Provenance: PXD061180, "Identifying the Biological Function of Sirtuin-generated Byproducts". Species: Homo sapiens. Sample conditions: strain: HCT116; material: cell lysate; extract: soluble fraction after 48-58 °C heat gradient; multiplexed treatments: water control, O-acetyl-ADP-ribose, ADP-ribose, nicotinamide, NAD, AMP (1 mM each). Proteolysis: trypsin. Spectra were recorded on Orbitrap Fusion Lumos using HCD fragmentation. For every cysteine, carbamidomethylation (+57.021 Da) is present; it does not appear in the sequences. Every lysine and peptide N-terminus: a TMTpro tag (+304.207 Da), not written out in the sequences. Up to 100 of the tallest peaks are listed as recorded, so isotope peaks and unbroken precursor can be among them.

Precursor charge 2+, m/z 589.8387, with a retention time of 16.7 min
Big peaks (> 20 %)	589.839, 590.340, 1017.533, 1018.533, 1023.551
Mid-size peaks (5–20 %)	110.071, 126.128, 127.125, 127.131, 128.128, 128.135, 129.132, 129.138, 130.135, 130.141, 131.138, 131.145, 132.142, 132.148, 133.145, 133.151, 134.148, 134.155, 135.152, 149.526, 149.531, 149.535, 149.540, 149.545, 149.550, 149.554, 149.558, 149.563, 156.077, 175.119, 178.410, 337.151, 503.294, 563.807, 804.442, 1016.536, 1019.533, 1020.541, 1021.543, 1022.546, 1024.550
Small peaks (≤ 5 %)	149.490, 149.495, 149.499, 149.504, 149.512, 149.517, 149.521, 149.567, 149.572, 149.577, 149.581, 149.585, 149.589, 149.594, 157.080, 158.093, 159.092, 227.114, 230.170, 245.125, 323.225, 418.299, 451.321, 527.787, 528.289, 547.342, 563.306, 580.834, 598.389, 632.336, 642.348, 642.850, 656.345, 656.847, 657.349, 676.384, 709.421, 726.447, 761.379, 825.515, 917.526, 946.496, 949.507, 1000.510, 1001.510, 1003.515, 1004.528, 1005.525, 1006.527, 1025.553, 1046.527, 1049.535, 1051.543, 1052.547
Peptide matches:
* LEEQLSR (highly likely)
Chemical formula: C44[13C]7H88N12[15N]2O17
Bonds covered: 6 of 6
Stretches of unproven order: none
Fragment ions:
| m/z | ion |
|---|---|
| 589.839 | precursor(2+) |
| 590.340 | precursor(2+) M+1 |
| 129.132 | tag reporter |
| 131.138 | tag reporter |
| 132.142 | tag reporter |
| 133.151 | tag reporter |
| 131.145 | tag reporter |
| 133.145 | tag reporter |
| 127.131 | tag reporter |
| 128.135 | tag reporter |
| 130.141 | tag reporter |
| 127.125 | tag reporter |
| 132.148 | tag reporter |
| 129.138 | tag reporter |
| 130.135 | tag reporter |
| 128.128 | tag reporter |
| 135.152 | tag reporter |
| 134.148 | tag reporter |
| 126.128 | tag reporter |
| 134.155 | tag reporter |
| 804.442 | b4 |
| 175.119 | y1 |
| 503.294 | y4 |
| 676.384 | b3 |
| 632.336 | y5 |
| 547.342 | b2 |
| 418.299 | b1 |
| 917.526 | b5 |
| 580.834 | precursor-18(2+) |
| 245.125 | y2-17 |
| 761.379 | y6 |
| 158.093 | y1-17 |